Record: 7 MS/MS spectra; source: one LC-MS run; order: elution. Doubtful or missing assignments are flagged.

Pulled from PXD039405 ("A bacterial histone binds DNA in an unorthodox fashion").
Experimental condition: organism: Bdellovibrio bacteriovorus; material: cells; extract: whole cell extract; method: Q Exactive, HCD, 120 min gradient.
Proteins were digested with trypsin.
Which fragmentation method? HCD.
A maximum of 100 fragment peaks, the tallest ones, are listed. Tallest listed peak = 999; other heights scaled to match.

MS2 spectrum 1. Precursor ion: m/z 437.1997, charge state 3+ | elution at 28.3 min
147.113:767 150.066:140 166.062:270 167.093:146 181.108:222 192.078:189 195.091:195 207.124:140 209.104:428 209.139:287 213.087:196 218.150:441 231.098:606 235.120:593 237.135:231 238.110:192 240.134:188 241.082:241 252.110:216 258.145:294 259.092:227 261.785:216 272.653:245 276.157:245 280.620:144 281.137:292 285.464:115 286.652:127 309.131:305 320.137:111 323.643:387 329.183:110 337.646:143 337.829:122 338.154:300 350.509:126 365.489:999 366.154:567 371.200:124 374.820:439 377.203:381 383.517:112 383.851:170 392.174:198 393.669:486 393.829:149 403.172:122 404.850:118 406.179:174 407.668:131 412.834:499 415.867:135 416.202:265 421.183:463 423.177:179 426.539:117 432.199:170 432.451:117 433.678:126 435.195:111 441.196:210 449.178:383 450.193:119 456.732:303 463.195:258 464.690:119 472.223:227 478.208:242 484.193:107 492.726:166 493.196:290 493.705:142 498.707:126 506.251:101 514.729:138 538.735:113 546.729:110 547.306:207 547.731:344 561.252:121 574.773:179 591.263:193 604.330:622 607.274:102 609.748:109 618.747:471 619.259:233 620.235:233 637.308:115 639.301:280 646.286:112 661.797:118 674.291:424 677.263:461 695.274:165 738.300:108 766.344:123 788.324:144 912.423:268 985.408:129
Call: PHVTHM(ox)DEEAK (uncertain)
Assignments: 147.11 = y1; 235.12 = b2; 218.15 = y2; 591.26 = y5; 207.12 = a2; 415.87 = precursor-CH4SO+++; 286.65 = b5++; 404.85 = y10+++; 329.18 = y3-H2O; 546.73 = b9++; 738.30 = y6

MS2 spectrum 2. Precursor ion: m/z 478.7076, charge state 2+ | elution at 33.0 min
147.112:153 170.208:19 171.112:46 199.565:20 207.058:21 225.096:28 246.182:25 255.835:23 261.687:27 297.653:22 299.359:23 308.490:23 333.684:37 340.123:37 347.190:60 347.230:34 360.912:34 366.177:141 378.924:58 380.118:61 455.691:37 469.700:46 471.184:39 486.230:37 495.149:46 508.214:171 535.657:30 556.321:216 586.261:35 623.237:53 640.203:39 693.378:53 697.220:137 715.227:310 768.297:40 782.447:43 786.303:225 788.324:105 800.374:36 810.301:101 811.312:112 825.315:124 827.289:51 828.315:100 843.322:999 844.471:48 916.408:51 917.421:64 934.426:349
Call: IGYDHSDK plus a sodium ion in place of a proton (+21.982 Da), site not determined (probable)
Assignments: 843.32 = y7; 786.30 = y6; 508.21 = y4; 147.11 = y1; 825.32 = y7-H2O; 810.30 = b7; 623.24 = y5; 171.11 = b2; 469.70 = precursor-H2O++; 768.30 = y6-H2O; 340.12 = int(DHS); 586.26 = b5; 225.10 = int(HS)

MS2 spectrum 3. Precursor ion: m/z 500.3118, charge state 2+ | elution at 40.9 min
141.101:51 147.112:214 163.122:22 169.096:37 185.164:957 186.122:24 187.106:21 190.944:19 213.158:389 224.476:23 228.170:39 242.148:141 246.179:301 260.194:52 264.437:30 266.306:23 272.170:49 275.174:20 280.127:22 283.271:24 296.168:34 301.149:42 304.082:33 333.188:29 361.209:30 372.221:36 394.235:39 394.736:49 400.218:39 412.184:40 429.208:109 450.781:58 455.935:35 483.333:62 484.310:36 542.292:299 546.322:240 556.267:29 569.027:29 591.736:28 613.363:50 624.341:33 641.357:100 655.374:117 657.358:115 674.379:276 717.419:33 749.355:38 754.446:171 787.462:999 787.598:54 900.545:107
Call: VILQK(cam)DVK (favoured)
Assignments: 787.46 = y6; 185.16 = a2; 213.16 = b2; 246.18 = y2; 542.29 = int(LQK(cam)D); 674.38 = y5; 546.32 = y4; 147.11 = y1; 754.45 = b6; 242.15 = int(LQ); 657.36 = y5-NH3; 429.21 = int(QK(cam)D); 900.55 = y7; 450.78 = y7++; 301.15 = int(K(cam)D); 228.17 = y2-H2O; 394.24 = y6++; 400.22 = int(K(cam)DV); 361.21 = y3

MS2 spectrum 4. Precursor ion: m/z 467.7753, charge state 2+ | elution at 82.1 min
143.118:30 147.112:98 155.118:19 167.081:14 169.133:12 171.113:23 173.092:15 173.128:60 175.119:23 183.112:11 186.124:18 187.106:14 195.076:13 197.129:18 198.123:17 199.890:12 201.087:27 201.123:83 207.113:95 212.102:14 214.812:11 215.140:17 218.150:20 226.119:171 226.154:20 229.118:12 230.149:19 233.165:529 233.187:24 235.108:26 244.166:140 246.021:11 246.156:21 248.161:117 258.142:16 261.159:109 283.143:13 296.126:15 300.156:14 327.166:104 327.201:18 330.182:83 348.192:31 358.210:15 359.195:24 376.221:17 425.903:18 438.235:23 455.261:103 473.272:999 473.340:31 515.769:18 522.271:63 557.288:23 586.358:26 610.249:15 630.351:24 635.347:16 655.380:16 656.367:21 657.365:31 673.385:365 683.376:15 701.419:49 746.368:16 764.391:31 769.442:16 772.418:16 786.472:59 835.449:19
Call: FLSIPQTK at M+1 (secure)
Mods: none
Assignments: 473.27 = y4; 233.17 = a2; 673.39 = y6; 226.12 = int(PQ); 248.16 = y2; 261.16 = b2; 327.17 = int(PQT); 455.26 = y4-H2O; 147.11 = y1; 330.18 = b3-H2O; 201.12 = int(LS); 173.13 = int(LS-CO); 786.47 = y7; 657.37 = y6-NH3 M+1; 348.19 = b3; 586.36 = y5; 359.20 = y3-NH3; 656.37 = y6-NH3; 230.15 = y2-H2O; 376.22 = y3; 198.12 = int(PQ-CO); 769.44 = y7-NH3; 655.38 = y6-H2O; 358.21 = y3-H2O; 183.11 = int(LS-H2O)

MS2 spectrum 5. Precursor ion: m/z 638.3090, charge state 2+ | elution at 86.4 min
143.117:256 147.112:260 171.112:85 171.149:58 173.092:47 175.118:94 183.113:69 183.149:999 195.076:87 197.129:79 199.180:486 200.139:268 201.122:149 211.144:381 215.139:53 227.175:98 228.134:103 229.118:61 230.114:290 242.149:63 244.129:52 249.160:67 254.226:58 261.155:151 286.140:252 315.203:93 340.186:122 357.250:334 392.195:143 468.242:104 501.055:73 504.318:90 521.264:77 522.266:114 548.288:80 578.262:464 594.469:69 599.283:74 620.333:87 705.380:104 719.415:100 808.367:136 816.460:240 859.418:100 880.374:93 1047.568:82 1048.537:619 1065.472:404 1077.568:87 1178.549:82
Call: PIEQMVADMNK (secure)
Mods: none
Assignments: 183.15 = a2; 578.26 = y5; 1065.47 = y9; 211.14 = b2; 147.11 = y1; 286.14 = int(VAD); 261.16 = y2; 392.20 = y3; 808.37 = y7; 340.19 = b3; 468.24 = b4; 1178.55 = y10; 599.28 = b5; 244.13 = y2-NH3

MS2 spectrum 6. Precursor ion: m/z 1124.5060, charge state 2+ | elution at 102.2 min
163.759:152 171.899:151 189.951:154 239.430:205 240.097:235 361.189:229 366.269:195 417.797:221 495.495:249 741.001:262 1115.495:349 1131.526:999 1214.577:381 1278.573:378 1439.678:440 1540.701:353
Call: EQGYEVYVM(ox)GGPGEETLSER at M+2 (uncertain)
Assignments: 1131.53 = y11; 1278.57 = y12; 1540.70 = y14; 240.10 = b2-H2O

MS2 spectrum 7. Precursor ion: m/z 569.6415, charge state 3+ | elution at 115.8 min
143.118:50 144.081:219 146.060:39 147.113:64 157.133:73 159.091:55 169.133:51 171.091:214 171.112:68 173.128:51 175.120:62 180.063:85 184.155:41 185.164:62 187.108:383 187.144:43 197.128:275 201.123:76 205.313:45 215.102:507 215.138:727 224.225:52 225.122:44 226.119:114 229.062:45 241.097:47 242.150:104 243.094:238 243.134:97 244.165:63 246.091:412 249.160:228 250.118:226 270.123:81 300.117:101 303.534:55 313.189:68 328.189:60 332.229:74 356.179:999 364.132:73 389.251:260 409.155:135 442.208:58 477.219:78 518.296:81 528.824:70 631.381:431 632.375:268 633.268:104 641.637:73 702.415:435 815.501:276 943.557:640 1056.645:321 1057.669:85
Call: EIMNYIGALALEGK(cam)K (favoured); alternatively EIMNYIGALALEGKK(cam) (outside chance)
Positional isomers that this scan does not fully resolve.
Assignments (top candidate): 215.14 = a2; 943.56 = y9; 702.42 = y6; 631.38 = y5; 1056.65 = y10; 815.50 = y7; 389.25 = y3; 409.16 = int(MNY); 633.27 = b5-H2O; 242.15 = int(IGA); 243.13 = b2; 518.30 = y4; 332.23 = y2; 528.82 = y10++; 313.19 = int(GALA); 147.11 = y1; 225.12 = b2-H2O